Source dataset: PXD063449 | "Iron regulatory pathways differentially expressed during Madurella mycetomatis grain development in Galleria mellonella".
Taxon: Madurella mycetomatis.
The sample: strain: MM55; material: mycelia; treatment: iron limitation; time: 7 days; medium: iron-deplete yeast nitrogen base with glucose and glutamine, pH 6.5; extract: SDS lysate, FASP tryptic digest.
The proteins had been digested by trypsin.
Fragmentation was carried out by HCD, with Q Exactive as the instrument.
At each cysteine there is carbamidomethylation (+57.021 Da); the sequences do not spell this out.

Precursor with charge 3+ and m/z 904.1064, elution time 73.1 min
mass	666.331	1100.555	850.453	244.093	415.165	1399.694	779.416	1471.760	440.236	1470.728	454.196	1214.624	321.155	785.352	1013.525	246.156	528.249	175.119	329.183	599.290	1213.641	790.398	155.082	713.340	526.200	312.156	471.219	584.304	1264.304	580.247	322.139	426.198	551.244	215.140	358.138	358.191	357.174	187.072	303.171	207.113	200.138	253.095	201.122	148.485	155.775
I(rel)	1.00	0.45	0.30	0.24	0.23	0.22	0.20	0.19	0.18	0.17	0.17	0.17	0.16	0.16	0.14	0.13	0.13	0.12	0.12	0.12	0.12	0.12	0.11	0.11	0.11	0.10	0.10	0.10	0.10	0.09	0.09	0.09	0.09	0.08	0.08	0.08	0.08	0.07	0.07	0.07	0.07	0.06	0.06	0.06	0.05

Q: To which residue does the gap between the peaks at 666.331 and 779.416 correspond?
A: Gap 113.085: leucine or isoleucine (L/I), residue mass 113.084.

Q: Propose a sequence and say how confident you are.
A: AGDLNIEPGMEIAGEISYAIPEGHAR 0.99

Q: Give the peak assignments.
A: 155.082 internal PG; 175.119 y1; 187.072 internal GE; 201.122 internal IS; 244.093 b3; 246.156 y2; 322.139 internal SYA; 329.183 a4; 357.174 b4; 415.165 internal EPGM; 440.236 y4; 454.196 b5-NH3; 471.219 b5; 528.249 internal PGMEI; 584.304 b6; 666.331 y6; 713.340 b7; 779.416 y7; 850.453 y8; 1013.525 y9; 1100.555 y10; 1213.641 y11; 1399.694 y13; 1470.728 y14

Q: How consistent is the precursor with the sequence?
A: Computed m/z 904.1096, giving -3.5 ppm error.

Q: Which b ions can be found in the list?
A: b3, b4, b5, b6 and b7.

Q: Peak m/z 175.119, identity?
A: The annotation at m/z 175.119 is y1, which stands for the last residue (R), charge 1+.